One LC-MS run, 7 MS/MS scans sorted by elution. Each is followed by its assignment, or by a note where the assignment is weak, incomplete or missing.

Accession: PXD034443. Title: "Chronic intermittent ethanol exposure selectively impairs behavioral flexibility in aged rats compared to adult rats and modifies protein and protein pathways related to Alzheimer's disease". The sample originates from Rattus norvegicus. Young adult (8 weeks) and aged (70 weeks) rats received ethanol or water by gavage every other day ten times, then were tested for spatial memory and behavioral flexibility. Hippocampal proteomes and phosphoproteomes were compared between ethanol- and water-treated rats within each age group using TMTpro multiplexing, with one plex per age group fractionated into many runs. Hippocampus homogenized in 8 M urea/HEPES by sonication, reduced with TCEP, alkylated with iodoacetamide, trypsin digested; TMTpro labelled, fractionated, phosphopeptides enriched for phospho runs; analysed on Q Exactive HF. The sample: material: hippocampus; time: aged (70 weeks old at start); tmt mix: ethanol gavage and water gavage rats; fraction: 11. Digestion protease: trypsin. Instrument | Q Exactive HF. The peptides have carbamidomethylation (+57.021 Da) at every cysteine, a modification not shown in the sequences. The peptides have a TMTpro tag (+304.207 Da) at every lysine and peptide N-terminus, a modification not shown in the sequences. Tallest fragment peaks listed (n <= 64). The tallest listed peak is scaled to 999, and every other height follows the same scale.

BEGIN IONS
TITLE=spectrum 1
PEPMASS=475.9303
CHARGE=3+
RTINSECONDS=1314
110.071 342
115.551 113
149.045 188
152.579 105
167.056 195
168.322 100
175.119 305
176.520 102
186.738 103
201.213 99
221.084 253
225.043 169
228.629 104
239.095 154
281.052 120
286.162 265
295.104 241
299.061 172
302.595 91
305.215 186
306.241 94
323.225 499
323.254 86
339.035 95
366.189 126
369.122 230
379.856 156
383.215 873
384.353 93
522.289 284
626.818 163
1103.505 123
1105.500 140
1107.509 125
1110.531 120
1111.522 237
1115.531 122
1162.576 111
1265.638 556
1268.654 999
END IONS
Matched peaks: -
Assignment: unidentified
Precursor neutral mass: 1424.769 Da

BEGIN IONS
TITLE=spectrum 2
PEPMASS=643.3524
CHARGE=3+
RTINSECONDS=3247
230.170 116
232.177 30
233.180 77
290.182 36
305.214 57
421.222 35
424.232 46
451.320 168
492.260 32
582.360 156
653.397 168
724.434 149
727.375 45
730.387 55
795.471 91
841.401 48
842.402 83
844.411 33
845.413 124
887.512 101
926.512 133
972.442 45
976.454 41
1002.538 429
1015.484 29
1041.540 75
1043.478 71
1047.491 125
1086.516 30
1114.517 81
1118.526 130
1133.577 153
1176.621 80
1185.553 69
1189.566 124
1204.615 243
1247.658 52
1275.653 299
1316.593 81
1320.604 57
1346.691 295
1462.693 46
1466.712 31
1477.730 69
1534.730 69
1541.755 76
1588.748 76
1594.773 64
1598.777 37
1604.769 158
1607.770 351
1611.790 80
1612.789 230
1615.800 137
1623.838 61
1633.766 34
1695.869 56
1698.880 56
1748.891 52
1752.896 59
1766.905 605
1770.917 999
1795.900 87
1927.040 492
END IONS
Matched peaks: -
Assignment: no peptide assigned
Precursor neutral mass: 1927.035 Da

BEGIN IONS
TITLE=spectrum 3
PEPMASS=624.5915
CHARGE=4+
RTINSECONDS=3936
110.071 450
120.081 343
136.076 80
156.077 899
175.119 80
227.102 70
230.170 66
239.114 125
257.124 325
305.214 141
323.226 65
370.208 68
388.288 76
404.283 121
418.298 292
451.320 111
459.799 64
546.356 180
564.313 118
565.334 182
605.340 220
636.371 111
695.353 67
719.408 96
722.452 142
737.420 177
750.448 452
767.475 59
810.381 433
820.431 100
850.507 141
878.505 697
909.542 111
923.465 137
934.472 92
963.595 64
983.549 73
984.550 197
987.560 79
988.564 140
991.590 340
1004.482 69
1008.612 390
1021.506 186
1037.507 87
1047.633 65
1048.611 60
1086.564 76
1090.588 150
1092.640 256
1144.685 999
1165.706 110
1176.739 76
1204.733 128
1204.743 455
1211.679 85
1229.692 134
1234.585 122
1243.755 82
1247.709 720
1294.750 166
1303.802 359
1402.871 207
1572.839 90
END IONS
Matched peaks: -
Assignment: no reliable match
Precursor neutral mass: 2494.337 Da

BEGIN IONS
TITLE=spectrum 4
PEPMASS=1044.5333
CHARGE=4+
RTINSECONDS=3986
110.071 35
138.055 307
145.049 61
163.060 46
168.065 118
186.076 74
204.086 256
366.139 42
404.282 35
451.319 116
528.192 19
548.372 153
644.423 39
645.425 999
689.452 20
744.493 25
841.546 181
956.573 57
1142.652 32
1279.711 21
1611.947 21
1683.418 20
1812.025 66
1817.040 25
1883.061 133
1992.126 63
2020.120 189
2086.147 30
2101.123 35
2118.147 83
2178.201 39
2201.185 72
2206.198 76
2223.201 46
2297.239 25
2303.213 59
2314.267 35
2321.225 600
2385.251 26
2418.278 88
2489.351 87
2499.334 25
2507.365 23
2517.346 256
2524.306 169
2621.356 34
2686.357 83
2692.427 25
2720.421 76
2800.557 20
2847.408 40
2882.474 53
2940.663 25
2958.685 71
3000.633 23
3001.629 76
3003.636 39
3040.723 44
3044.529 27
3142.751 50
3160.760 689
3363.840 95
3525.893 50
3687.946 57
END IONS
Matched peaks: -
Assignment: no peptide assigned
Precursor neutral mass: 4174.104 Da

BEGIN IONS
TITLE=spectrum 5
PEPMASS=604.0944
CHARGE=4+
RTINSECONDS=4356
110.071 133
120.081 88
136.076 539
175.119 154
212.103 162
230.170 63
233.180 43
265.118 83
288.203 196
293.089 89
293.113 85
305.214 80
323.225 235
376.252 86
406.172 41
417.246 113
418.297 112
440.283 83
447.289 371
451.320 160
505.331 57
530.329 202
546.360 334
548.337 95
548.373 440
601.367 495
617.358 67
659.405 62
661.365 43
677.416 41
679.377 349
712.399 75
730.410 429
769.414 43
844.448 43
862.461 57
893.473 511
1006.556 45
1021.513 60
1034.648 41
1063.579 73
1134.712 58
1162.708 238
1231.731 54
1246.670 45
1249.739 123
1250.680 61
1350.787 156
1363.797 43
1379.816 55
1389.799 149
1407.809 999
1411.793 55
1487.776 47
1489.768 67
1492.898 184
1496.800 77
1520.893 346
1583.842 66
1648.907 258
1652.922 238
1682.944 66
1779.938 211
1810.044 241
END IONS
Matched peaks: -
Assignment: no peptide assigned
Precursor neutral mass: 2412.348 Da

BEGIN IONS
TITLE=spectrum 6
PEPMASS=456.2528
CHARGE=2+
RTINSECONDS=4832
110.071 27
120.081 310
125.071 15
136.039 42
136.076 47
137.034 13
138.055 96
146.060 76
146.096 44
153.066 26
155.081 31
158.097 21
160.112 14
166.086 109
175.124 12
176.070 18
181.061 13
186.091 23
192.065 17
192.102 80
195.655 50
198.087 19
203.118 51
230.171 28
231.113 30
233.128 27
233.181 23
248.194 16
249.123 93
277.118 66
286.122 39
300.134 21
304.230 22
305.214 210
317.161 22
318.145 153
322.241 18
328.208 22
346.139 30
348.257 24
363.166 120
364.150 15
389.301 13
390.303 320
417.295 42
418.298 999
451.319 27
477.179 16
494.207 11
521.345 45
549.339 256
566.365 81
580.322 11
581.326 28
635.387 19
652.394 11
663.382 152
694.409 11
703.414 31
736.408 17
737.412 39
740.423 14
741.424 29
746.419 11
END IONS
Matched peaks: -
Assignment: no peptide assigned
Precursor neutral mass: 910.491 Da

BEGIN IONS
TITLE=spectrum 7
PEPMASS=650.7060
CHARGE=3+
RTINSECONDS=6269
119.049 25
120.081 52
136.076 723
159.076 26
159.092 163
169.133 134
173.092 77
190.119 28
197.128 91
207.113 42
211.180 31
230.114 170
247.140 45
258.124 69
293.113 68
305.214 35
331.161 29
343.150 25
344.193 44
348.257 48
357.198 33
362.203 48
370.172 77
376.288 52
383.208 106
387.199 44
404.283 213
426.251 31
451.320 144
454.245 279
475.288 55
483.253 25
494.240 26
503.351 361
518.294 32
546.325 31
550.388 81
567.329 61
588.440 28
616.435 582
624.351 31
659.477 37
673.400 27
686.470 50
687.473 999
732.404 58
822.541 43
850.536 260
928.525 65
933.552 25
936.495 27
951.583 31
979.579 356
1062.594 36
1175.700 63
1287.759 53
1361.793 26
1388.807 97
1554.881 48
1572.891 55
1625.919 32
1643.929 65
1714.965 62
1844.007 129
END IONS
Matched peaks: -
Assignment: unidentified
Precursor neutral mass: 1949.096 Da